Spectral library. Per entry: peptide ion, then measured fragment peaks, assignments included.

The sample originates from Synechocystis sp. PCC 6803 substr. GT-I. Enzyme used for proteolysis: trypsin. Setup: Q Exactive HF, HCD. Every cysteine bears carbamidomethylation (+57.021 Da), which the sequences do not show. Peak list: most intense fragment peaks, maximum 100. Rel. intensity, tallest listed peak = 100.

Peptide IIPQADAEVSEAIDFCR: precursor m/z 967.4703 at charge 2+
136.076: 3%
175.119: 8% = y1
198.124: 11% = internal PQ-CO
199.181: 18% = a2
211.145: 2% = internal IP
216.099: 2%
226.119: 56% = internal PQ
227.175: 6% = b2
235.144: 3%
263.140: 1%
273.135: 1%
290.146: 2%
297.156: 30% = internal PQA
301.130: 8%
304.190: 2%
310.213: 4%
313.152: 2%
315.130: 3% = internal QAD
320.161: 2%
335.149: 4% = y2
339.203: 1% = internal IPQ
369.141: 2%
369.262: 3%
387.153: 2% = internal ADAE
394.173: 3%
395.155: 3%
409.280: 3%
410.241: 2% = internal IPQA
412.182: 33% = internal PQAD
414.214: 6%
455.226: 2%
466.192: 1%
482.218: 20% = y3
486.221: 2%
498.181: 1%
532.274: 2%
555.387: 26%
584.269: 3%
594.251: 3%
595.238: 2%
597.245: 19% = y4
612.262: 20% = internal PQADAE
647.853: 2%
668.469: 2%
683.337: 4%
693.319: 2%
694.307: 1%
709.395: 2% = b7
710.329: 8% = y5
711.331: 18%
723.418: 2%
725.348: 2%
781.366: 17% = y6
796.852: 4% = y14-H2O 2+
797.355: 5% = y14-H2O 2+ isotope
805.860: 2% = y14 2+
822.490: 2%
824.414: 3%
836.867: 7%
845.381: 6% = y15-H2O 2+
845.875: 17% = y15-NH3 2+
854.386: 100% = y15 2+
870.481: 2%
892.396: 3% = y7-H2O
910.408: 12% = y7
910.928: 3% = y16 2+
927.405: 3%
951.565: 2%
979.436: 1% = y8-H2O
980.430: 2%
997.441: 60% = y8
1096.510: 33% = y9
1111.517: 3%
1158.576: 4%
1181.647: 2%
1207.542: 2% = y10-H2O
1225.552: 28% = y10
1293.680: 2%
1296.588: 24% = y11
1365.771: 4%
1411.616: 29% = y12
1464.634: 2% = y13-H2O
1482.652: 47% = y13
1489.798: 4%
1528.842: 3%
1592.681: 1%
1593.684: 3% = y14-NH3
1610.706: 6% = y14
1707.765: 21% = y15
ID confidence: 99%

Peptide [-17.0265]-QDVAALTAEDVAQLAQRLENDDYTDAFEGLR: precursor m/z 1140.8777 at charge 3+
268.165: 3% = internal ALT-H2O
280.129: 2%
286.176: 2% = internal ALT
298.140: 8% = a3
304.217: 3%
326.134: 29% = b3
339.202: 2%
345.224: 11% = y3
369.177: 12% = a4
397.172: 100% = b4
440.214: 4% = a5
458.261: 3%
468.209: 100% = b5
474.267: 4% = y4
482.224: 2%
530.247: 2%
553.299: 1% = a6
581.293: 23% = b6
621.335: 6% = y5
664.330: 14% = b7-H2O
682.340: 17% = b7
692.372: 24% = y6
735.367: 14% = b8-H2O
753.376: 3% = b8
793.128: 16%
807.397: 5% = y7
864.411: 2% = b9-H2O
882.419: 3% = b9
907.422: 9% = y15 2+
908.444: 12% = y8
963.443: 2%
971.450: 7% = y16 2+
979.451: 3%
1006.970: 15% = y17 2+
1015.539: 3%
1063.511: 9% = y18 2+
1071.511: 16% = y9
1096.514: 3% = b11
1109.686: 2%
1118.550: 2%
1119.029: 3% = y19-NH3 2+
1123.890: 1%
1124.100: 2%
1126.698: 2%
1127.545: 13% = y19 2+
1129.847: 2%
1133.379: 2%
1135.207: 3% = precursor-NH3 3+
1137.708: 5%
1137.900: 2%
1138.145: 2%
1138.852: 3%
1142.551: 3%
1154.554: 2% = y20-NH3 2+
1163.059: 22% = y20 2+
1167.552: 2% = b12
1183.602: 3%
1186.537: 12% = y10
1212.593: 15% = y21 2+
1242.587: 1%
1261.598: 3% = y22-NH3 2+
1270.106: 18% = y22 2+
1278.213: 7%
1301.561: 7% = y11
1324.685: 2%
1325.633: 3% = y23-H2O 2+
1326.123: 5% = y23-NH3 2+
1334.628: 25% = y23 2+
1356.751: 3%
1361.136: 3% = y24-H2O 2+
1370.147: 38% = y24 2+
1399.654: 3%
1403.661: 2%
1408.699: 3% = b14
1409.695: 4% = b14 isotope
1411.673: 6% = y25-H2O 2+
1415.606: 13% = y12
1420.671: 80% = y25 2+
1425.729: 3%
1468.207: 4% = y26-H2O 2+
1468.707: 9% = y26-NH3 2+
1477.215: 28% = y26 2+
1504.224: 4% = y27-NH3 2+
1512.730: 6% = y27 2+
1544.649: 6% = y13
1552.859: 17%
1654.811: 4%
1657.740: 4% = y14
1665.941: 2%
1669.777: 2%
1763.883: 2% = b17
1769.834: 3%
1876.974: 2% = b18
2006.021: 2% = b19
2047.906: 2%
2148.967: 3%
ID confidence: 99%

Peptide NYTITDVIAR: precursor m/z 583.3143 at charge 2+
84.045: 3%
85.040: 3%
86.097: 24% = L/I immonium
87.056: 4% = a1
88.040: 16% = D immonium
101.071: 2%
120.081: 3%
130.086: 2%
136.076: 43% = Y immonium
146.060: 9%
157.133: 2% = internal IA-CO
169.134: 2%
175.119: 13% = y1
183.149: 3%
185.129: 2% = internal IA
185.165: 5% = internal VI-CO
187.144: 8% = internal TI-CO
188.071: 2%
191.082: 5%
197.129: 2% = internal TI-H2O
205.098: 3%
211.144: 1%
213.160: 2% = internal VI
214.083: 2%
215.139: 3% = internal TI
226.119: 2%
229.129: 2% = y2-NH3
232.108: 2%
233.092: 17%
233.128: 2%
237.123: 4% = internal YT-CO
246.156: 5% = y2
247.108: 2% = internal YT-H2O
250.119: 97% = a2
261.087: 9% = b2-NH3
265.118: 4% = internal YT
278.114: 35% = b2
300.098: 2%
304.192: 2%
316.151: 3% = internal TDV
317.125: 4%
342.214: 2% = y3-NH3
343.140: 2%
344.124: 2%
345.108: 2%
359.240: 7% = y3
360.192: 2%
361.151: 28% = b3-H2O
362.131: 3% = b3-NH3
379.161: 12% = b3
388.185: 2%
414.233: 3%
424.714: 1%
431.214: 2% = internal TITD
435.756: 8% = y8-H2O 2+
458.309: 26% = y4
466.238: 1%
466.738: 2%
469.260: 3%
474.235: 3% = b4-H2O
485.283: 1%
512.272: 2%
513.576: 3%
522.280: 2%
530.283: 2%
546.781: 2%
565.796: 2%
573.336: 16% = y5
574.301: 1%
574.767: 5%
574.810: 1%
639.803: 5%
657.333: 2%
658.335: 2%
674.383: 65% = y6
721.333: 15%
761.347: 1%
769.860: 15%
787.467: 54% = y7
844.489: 4%
867.467: 2%
868.476: 3%
870.500: 4% = y8-H2O
888.515: 100% = y8
931.466: 1%
932.468: 2%
1043.548: 2%
1051.579: 2% = y9
1061.563: 13%
ID confidence: 99%